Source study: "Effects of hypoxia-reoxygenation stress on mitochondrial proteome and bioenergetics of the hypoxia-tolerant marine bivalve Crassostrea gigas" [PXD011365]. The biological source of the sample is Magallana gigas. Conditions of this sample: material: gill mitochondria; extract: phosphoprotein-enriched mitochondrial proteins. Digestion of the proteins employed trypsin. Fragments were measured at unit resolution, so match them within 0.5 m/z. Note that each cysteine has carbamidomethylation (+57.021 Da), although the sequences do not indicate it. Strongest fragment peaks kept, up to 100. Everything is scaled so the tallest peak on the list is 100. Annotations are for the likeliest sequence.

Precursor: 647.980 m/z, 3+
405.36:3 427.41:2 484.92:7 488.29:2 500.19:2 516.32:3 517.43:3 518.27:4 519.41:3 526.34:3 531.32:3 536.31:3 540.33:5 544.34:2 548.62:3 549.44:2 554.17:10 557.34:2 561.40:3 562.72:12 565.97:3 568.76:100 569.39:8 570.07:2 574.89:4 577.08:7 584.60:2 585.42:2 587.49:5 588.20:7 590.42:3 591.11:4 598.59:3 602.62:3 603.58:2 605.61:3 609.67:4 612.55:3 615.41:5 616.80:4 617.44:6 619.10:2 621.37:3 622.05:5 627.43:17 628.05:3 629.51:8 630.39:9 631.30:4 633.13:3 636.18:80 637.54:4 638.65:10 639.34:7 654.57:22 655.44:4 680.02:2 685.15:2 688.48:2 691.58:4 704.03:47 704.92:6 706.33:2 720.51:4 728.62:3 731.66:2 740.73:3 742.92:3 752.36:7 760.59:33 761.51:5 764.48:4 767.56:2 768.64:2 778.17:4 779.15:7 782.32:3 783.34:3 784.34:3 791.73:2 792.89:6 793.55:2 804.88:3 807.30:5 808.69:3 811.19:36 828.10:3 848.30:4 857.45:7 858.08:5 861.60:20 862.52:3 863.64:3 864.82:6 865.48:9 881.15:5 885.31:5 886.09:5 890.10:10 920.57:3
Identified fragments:
b5 536.31
y11²⁺ 654.57
y12²⁺ 704.03
y13²⁺ 760.59
y14²⁺ 811.19
y15²⁺ 861.60
y16²⁺ 890.10
Peptide call: YGTTLVPMSEDDKLNMK
Est. probability: 0.99
Modified residues: none; Formula: C83H136N20O29S2; Calculated mass: 1940.9224 Da; Intensity explained: 23%; Bond coverage: 6 of 16; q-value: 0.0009; Neutral mass: 1940.918 Da; Order taken from the database: P7-K17